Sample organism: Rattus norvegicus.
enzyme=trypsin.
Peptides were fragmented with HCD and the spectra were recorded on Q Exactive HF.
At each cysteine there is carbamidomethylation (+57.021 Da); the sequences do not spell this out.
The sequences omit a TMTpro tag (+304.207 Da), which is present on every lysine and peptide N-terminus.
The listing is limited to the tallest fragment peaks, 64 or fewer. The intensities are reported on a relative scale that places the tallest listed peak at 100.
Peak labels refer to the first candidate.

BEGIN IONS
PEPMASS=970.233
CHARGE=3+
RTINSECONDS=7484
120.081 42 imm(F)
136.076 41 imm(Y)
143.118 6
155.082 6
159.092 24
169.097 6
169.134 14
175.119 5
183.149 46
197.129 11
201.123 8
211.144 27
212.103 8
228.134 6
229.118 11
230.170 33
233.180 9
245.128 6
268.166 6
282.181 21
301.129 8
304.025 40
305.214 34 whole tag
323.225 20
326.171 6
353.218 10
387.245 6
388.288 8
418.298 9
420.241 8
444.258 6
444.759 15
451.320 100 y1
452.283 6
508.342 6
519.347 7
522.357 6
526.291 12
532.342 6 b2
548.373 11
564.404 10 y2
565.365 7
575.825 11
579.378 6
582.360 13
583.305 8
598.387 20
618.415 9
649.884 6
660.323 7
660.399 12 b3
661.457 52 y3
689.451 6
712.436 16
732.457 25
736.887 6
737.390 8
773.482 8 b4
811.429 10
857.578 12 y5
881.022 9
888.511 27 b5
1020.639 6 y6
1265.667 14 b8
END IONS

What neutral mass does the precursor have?
In daltons, 2907.677, from (m/z − 1.00728) × 3.

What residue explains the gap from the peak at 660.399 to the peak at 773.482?
It works out to 113.083, which fits leucine or isoleucine (L/I) (residue mass 113.084).

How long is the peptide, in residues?
A total of 19 residues.

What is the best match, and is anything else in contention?
NLQLDYVDLFLIHYPVPIK
Certainty: 98%
Competing matches: n/a

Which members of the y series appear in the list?
y1, y2, y3, y5 and y6.

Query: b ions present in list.
b2, b3, b4, b5 and b8.

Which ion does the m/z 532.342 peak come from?
The peak at m/z 532.342 comes from b2, that is, the first 2 residues (NL), charge 1+.

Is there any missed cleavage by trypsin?
None present.